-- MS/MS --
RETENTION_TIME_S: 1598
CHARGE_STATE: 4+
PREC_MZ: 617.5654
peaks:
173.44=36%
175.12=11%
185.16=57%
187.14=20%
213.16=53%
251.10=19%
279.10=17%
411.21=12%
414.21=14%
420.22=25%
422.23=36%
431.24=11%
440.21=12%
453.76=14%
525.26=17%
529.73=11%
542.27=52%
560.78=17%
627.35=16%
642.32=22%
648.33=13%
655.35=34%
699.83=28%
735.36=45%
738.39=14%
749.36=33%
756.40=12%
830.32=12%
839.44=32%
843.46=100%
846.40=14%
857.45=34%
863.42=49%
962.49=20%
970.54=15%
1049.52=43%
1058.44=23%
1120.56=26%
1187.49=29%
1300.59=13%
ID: RQEQLTTIVDYASVQSSEKER
Certainty: 0.99
Elemental formula: C103H171N31O39
Error: -1.0 ppm
Share of listed intensity explained: 69%
From protein: Ribonuclease R (rnr, Q185A2)
Taxon: Clostridioides difficile
Stretches of unproven order: R1-E3, S17-E20
Fragment assignments:
* 185.16 = int(IV-CO)
* 213.16 = int(IV)
* 542.27 = b4
* 863.42 = y7
* 735.36 = y6
* 1049.52 = y9
* 857.45 = b7
* 655.35 = b5
* 749.36 = y13(2+)
* 839.44 = b7-H2O
* 699.83 = y12(2+)
* 1120.56 = y10
* 420.22 = b7-H2O(2+)
* 642.32 = y11(2+)
* 962.49 = y8
* 251.10 = int(DY-CO)
* 560.78 = y10(2+)
* 279.10 = int(DY)
* 525.26 = y9(2+)
* 627.35 = a5
* 970.54 = b8
* 738.39 = b6-H2O
* 414.21 = b3
* 846.40 = y7-NH3
* 648.33 = y5
* 756.40 = b6
* 175.12 = y1

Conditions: Derived from Clostridioides difficile 630. Recorded for this sample: strain: 630; material: cell lysate; extract: RNA-bait pull-down eluate (streptavidin beads). Enzymatic digestion was performed using trypsin. Recorded with HCD fragmentation (instrument: Orbitrap Fusion).